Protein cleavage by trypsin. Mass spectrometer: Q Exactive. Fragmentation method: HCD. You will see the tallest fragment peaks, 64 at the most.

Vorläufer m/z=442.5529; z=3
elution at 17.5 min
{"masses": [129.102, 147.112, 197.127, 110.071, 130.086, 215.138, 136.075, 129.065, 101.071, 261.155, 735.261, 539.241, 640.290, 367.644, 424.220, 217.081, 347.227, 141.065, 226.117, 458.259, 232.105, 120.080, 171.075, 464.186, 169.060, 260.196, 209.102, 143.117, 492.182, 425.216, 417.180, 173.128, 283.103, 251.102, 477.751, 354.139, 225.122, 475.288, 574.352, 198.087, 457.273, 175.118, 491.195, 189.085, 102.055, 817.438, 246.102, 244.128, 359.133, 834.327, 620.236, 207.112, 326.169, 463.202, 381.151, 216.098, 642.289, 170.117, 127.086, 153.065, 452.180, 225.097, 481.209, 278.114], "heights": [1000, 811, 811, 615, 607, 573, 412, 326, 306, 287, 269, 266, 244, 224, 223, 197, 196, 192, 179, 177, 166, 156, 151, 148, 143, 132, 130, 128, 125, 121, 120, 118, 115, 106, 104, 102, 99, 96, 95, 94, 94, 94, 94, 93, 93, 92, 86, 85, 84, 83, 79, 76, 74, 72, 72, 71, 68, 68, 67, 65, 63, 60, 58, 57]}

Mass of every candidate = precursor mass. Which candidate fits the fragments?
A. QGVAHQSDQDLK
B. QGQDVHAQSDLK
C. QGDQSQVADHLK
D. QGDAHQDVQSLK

D: QGDAHQDVQSLK. Count of matched b and y ions: 2 for A, 2 for B, 2 for C and 7 for D.

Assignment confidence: 99%
Fragment matches: 129.102: y_1-18; 147.112: y_1; 110.071: Imm-H; 130.086: y_1-17; 101.071: a_1; 735.261: b_7-17; 367.644: b_7-18^2+; 347.227: y_3; 458.259: y_4-17; 169.060: b_2-17; 260.196: y_2; 492.182: b_5-17; 417.180: b_8-18^2+; 283.103: b_3-18; 477.751: y_8^2+; 354.139: b_4-18; 475.288: y_4; 574.352: y_5; 457.273: y_4-18; 491.195: b_5-18; 817.438: y_7; 246.102: b_5-18^2+; 834.327: b_8-17; 620.236: b_6-17; 381.151: int(HQD); 481.209: b_9-18^2+